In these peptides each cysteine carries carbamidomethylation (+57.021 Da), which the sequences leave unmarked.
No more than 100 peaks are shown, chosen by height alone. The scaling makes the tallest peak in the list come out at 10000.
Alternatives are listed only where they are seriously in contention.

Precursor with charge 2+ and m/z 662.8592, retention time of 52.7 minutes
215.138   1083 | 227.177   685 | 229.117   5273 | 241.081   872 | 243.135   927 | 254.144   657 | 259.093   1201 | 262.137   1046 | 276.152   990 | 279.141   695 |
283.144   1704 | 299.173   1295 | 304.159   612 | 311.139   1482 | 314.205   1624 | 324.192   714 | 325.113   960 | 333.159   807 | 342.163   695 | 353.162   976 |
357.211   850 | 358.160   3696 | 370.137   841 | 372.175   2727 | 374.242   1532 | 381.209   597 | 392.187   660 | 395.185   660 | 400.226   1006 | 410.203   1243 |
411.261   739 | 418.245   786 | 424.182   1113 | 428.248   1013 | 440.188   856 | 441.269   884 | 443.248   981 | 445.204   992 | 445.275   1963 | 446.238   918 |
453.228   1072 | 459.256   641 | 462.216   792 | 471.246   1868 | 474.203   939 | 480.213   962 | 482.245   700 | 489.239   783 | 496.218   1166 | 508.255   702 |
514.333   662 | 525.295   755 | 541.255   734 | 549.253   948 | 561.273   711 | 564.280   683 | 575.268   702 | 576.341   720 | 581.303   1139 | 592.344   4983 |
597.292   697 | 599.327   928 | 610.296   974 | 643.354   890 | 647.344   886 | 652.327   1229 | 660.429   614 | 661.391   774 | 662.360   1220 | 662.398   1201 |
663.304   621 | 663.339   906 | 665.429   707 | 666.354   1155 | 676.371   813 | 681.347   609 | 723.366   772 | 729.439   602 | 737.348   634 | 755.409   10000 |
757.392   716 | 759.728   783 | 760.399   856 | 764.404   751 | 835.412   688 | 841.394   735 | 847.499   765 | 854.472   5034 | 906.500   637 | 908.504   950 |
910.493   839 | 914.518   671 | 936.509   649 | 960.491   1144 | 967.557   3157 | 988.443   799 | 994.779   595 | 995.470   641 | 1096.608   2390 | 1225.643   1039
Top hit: VEELVYFANLK
Match confidence: 99%
Modified residues: none | Formula: C63H97N13O18 | Theoretical neutral mass: 1323.7075 Da | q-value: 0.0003 | Order not fixed by the main ion series: N9-K11
Interpreted peaks:
m/z 374.24: y3+
m/z 445.28: y4+
m/z 592.34: y5+
m/z 755.41: y6+
m/z 854.47: y7+
m/z 967.56: y8+
m/z 1096.61: y9+
m/z 1225.64: y10+
m/z 229.12: b2+
m/z 358.16: b3+
m/z 471.25: b4+
m/z 357.21: y3-NH3+
m/z 428.25: y4-NH3+
m/z 453.23: b4-H2O+
m/z 443.25: a4+
m/z 299.17: int ANL
m/z 372.18: int EEL
m/z 410.20: int VYF
m/z 446.24: int FANL
m/z 496.22: int YFAN

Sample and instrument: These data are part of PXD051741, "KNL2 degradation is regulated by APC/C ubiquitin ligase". Taxon: Arabidopsis thaliana. Sample conditions: extract: IgG bead affinity purification, in-gel tryptic digest. Enzymatic digestion was performed using trypsin. Mass spectrometer used: maXis.